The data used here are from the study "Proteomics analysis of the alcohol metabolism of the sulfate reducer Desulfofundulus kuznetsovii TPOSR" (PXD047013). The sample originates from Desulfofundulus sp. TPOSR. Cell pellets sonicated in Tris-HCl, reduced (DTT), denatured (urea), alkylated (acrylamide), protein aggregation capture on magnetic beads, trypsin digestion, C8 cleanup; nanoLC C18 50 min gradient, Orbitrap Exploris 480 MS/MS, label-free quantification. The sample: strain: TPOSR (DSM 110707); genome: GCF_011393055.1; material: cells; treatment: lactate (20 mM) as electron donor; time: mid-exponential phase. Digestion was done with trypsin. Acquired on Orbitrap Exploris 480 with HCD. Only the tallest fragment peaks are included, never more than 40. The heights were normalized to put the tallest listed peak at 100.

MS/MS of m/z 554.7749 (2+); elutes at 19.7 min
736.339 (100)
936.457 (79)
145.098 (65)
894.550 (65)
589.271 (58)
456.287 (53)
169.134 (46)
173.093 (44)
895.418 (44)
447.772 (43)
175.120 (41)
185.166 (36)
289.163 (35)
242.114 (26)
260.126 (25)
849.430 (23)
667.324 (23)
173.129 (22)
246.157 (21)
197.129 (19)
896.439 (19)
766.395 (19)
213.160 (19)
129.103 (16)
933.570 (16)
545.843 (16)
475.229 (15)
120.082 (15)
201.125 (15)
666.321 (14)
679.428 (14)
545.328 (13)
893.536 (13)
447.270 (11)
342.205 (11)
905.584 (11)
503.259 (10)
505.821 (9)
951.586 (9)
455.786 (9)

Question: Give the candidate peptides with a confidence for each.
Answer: {"TASLFNADNR": "high"}

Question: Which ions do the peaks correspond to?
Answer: {"175.12": "y1 +R", "289.16": "y2 +N", "475.23": "y4 +AD", "589.27": "y5 +N", "736.34": "y6 +F", "849.43": "y7 +L", "936.46": "y8 +S", "173.09": "b2 +TA", "260.13": "b3 +S", "242.11": "b3-18", "145.10": "a2", "173.13": "int(SL-28)", "201.13": "int(SL)", "120.08": "immonium F"}

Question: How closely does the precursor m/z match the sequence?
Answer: Error +3.9 ppm vs. calculated m/z 554.7727.

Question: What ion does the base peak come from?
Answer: For m/z 736.339, the assignment is y6: the last 6 residues (FNADNR), charge 1+.

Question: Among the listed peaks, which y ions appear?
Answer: y1, y2, y4, y5, y6, y7 and y8.

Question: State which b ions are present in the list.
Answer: b2 and b3.